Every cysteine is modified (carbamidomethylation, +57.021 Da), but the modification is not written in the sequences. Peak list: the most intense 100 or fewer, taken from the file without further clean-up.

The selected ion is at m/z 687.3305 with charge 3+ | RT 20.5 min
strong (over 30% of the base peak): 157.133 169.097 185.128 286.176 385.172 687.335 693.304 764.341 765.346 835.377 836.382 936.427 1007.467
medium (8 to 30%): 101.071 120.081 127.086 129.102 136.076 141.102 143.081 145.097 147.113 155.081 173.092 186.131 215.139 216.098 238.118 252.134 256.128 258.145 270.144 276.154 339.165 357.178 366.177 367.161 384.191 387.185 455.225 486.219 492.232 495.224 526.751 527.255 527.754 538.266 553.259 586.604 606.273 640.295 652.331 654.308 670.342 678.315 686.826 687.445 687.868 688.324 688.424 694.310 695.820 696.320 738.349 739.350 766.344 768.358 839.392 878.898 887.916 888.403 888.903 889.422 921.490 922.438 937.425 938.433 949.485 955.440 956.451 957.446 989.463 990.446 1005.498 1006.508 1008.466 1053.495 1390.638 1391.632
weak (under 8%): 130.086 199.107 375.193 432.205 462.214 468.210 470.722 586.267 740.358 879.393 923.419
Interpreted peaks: y1 at 147.113, y2 at 276.154, y4 at 492.232, y5 at 606.273, y6 at 693.304, y7 at 764.341, y8 at 835.377, y9 at 936.427, y10 at 1007.467, y14 at 1390.638, y14++ at 695.820, y17++ at 839.392, y18++ at 887.916, b2 at 185.128, b3 at 286.176, b7 at 670.342, y1-H2O at 129.102, y1-NH3 at 130.086, y2-H2O at 258.145, y3-H2O at 387.185, y10-H2O at 989.463, y10-NH3 at 990.446, y10-H2O++ at 495.224, y18-H2O++ at 878.898, b7-H2O at 652.331, a2 at 157.133, prec+++ at 687.335, PA-CO internal at 141.102, AA internal at 143.081, AT-CO internal at 145.097, AT-H2O internal at 155.081, PA internal at 169.097, AT internal at 173.092, TP internal at 199.107, LT internal at 215.139, SQ internal at 216.098, PAS-H2O internal at 238.118, TPA-H2O internal at 252.134, PAS internal at 256.128, TPA internal at 270.144, TPAS internal at 357.178, PASQ internal at 384.191, PASE internal at 385.172, PASQA internal at 455.225, PASEPA internal at 553.259, immonium Q at 101.071, b2 isotope at 186.131, y6 isotope at 694.310, y14++ isotope at 696.320, y7 isotope at 765.346, y7 2nd isotope at 766.344, y8 isotope at 836.382, y18-H2O++ isotope at 879.393, y9 isotope at 937.425, y9 2nd isotope at 938.433, y10 isotope at 1008.466, y14 isotope at 1391.632
Best candidate: ALTPASEPASQATAASNSEEK
Posterior probability: 0.99
Mods: none; Calculated mass: 2058.9706 Da; Precursor error: -0.4 ppm; Explained intensity: 73%; Bonds covered: 13 of 20; Species: Homo sapiens; Neutral mass: 2058.970 Da; Stretches of unproven order: A1-L2, A5-E7, P8-Q11, S18-E19

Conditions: The sample under study is from Homo sapiens. Experimental condition: method: Q Exactive, LC-MS/MS. The method of fragmentation was HCD.